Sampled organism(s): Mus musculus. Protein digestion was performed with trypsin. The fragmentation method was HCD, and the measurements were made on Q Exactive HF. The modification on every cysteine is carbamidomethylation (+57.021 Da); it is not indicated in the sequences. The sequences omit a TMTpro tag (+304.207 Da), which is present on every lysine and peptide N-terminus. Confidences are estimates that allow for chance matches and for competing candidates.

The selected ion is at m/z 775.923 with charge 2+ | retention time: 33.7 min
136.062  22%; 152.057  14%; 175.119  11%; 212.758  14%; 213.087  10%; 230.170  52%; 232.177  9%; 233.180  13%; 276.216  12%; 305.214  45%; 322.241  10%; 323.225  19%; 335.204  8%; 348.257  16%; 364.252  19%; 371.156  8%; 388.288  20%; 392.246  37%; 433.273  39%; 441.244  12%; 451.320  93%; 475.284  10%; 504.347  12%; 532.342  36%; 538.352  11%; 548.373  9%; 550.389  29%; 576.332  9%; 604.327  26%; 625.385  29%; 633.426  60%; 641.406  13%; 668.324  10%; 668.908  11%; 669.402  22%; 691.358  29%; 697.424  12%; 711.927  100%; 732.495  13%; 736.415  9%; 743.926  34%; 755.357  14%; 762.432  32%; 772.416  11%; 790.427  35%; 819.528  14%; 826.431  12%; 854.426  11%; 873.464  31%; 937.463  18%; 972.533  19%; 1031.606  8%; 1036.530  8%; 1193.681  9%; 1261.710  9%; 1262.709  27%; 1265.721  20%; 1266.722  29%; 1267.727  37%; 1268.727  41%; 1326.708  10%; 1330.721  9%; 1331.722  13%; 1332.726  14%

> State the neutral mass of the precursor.
M = (m/z − 1.00728) × 2 = 1549.831 Da.

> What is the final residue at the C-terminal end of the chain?
Residue: lysine (K).

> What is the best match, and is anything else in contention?
SM(ox)ESVM(ox)VK (almost certain, 99%)

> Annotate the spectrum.
451.32 = y1; 550.39 = y2; 697.42 = y3; 392.25 = b1; 668.32 = b3; 755.36 = b4; 854.43 = b5; 633.43 = y3-CH4SO; 732.50 = y4-CH4SO; 819.53 = y5-CH4SO; 475.28 = b2-CH4SO; 604.33 = b3-CH4SO; 691.36 = b4-CH4SO; 790.43 = b5-CH4SO; 937.46 = b6-CH4SO; 1036.53 = b7-CH4SO; 364.25 = a1; 826.43 = a5; 743.93 = parent-CH4SO++; 305.21 = intact tag

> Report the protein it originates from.
DNA-directed RNA polymerase II subunit RPB1 (Polr2a, P08775), residues 867 to 874.

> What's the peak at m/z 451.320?
The ion at m/z 451.320 is y1, corresponding to the last residue (K), charge 1+.

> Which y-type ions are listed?
y1, y2 and y3.

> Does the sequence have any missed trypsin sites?
None.